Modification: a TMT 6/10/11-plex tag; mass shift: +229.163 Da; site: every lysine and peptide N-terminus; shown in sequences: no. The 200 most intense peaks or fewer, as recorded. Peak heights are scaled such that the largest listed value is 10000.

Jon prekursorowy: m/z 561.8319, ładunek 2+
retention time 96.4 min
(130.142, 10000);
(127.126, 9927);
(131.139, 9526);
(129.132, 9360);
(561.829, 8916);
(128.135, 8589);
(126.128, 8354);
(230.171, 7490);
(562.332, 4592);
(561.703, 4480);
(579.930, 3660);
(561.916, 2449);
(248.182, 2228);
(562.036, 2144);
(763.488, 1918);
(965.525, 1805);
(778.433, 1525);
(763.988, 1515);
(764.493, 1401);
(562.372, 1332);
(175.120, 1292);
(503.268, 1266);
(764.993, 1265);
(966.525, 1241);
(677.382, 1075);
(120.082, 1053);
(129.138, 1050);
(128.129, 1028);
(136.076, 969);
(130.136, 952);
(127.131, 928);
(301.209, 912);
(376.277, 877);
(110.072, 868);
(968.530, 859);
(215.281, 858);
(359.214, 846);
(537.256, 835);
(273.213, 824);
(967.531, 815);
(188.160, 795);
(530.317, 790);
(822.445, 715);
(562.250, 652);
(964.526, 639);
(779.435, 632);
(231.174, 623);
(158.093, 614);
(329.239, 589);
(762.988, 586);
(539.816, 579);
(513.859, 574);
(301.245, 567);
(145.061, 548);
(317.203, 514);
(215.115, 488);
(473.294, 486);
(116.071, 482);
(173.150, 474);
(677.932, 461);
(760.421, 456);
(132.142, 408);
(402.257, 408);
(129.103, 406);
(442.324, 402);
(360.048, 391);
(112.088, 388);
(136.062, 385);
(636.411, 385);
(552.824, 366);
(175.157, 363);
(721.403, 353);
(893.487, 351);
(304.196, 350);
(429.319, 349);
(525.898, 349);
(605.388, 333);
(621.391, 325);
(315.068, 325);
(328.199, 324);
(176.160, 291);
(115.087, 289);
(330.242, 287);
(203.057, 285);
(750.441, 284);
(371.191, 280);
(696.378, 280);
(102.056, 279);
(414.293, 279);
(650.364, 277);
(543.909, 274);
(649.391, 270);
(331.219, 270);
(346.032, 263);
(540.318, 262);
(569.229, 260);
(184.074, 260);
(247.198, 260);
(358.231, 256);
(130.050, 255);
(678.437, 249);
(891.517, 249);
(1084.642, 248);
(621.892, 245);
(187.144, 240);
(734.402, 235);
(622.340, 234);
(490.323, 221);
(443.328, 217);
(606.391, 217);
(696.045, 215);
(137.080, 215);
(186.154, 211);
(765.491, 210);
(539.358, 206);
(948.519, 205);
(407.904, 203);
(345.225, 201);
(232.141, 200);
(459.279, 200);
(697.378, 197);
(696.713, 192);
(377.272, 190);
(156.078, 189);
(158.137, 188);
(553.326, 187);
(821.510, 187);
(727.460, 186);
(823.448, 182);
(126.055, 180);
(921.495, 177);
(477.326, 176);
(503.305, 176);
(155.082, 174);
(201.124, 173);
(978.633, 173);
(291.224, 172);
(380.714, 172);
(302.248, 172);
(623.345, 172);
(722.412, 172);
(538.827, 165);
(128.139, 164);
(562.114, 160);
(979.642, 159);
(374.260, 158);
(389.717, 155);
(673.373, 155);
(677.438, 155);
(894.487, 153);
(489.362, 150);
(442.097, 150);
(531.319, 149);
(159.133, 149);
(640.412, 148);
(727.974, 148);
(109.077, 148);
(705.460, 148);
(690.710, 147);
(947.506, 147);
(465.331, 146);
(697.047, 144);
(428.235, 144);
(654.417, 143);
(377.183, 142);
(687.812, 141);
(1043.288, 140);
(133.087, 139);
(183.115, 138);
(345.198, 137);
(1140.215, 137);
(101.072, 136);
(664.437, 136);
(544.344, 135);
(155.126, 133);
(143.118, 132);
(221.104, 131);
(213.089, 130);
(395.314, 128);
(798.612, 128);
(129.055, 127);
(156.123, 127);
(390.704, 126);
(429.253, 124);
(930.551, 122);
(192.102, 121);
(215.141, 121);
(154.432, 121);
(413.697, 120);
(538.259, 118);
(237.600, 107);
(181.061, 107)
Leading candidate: ATAGFTIGR
Certainty: almost certain, 99%
Other contenders: -
Mods: only the fixed ones
Formula: C47[13C]4H84N13[15N]O14
Theoretical neutral mass: 1121.6396 Da
Share of listed intensity explained: 57%
Taxon: Homo sapiens
Observed mass: 1121.649 Da
Residues whose order the peaks leave open: none
Marked peaks: 112.088 is imm(R-NH3); 120.082 is imm(F); 126.128 is tag reporter; 127.126 is tag reporter; 127.131 is tag reporter; 128.129 is tag reporter; 128.135 is tag reporter; 128.139 is tag reporter; 129.132 is tag reporter; 129.138 is tag reporter; 130.136 is tag reporter; 130.142 is tag reporter; 131.139 is tag reporter; 132.142 is tag reporter+i; 158.093 is y_1-NH3; 175.120 is y_1; 215.115 is y_2-NH3; 230.171 is tag ion; 231.174 is tag ion+i; 232.141 is y_2; 273.213 is a_1; 301.209 is b_1; 328.199 is y_3-NH3; 345.225 is y_3; 374.260 is a_2; 377.183 is int(TAGF); 402.257 is b_2; 473.294 is b_3; 530.317 is b_4; 531.319 is b_4+i; 552.824 is parent-H2O^2; 553.326 is parent-H2O^2+i; 561.829 is parent^2; 649.391 is a_5; 650.364 is y_6; 677.382 is b_5; 721.403 is y_7; 722.412 is y_7+i; 750.441 is a_6; 760.421 is b_6-H2O; 778.433 is b_6; 779.435 is b_6+i; 822.445 is y_8; 823.448 is y_8+i; 891.517 is b_7

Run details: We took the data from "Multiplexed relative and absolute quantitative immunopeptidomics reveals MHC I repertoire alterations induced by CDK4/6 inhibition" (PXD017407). The biological source of the sample is Homo sapiens. Conditions of this sample: strain: SK-MEL-28; material: cultured cells; extract: MHC class I immunoprecipitated peptides. The digestion used trypsin. MS/MS on Q Exactive HF, fragmentation by HCD.